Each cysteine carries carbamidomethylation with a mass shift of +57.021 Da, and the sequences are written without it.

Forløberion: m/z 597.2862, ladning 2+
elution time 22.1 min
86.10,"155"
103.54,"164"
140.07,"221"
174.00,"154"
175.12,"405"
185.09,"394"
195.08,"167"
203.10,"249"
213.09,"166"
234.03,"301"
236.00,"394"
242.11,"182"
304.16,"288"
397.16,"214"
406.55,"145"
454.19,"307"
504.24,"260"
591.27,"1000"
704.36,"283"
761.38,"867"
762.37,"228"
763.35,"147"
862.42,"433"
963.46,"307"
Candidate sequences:
1. ETTTGISAEER (high)
Modifications: none
Molecular formula: C47H80N14O22
Theoretical neutral mass: 1192.5572 Da
Precursor error: +0.6 ppm
Bonds covered: 8 of 10
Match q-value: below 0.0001
Source protein: Riboflavin biosynthesis protein RibBA (ribAB, A0A0H2UN41)
Measured neutral mass: 1192.558 Da
Order not fixed by the main ion series: E1-T2, A8-E9
Fragment matches: imm(L/I) 86.10, y1 175.12, a2 203.10, b2-H2O 213.09, y2 304.16, y4 504.24, y5 591.27, y6 704.36, y7 761.38, y8 862.42, y9 963.46

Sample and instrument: The sample derives from Streptococcus pneumoniae TIGR4. Sample conditions: strain: TIGR4; material: purified 70S ribosome; extract: in-gel trypsin digest, three gel slices. enzyme=trypsin. Run on Q Exactive HF.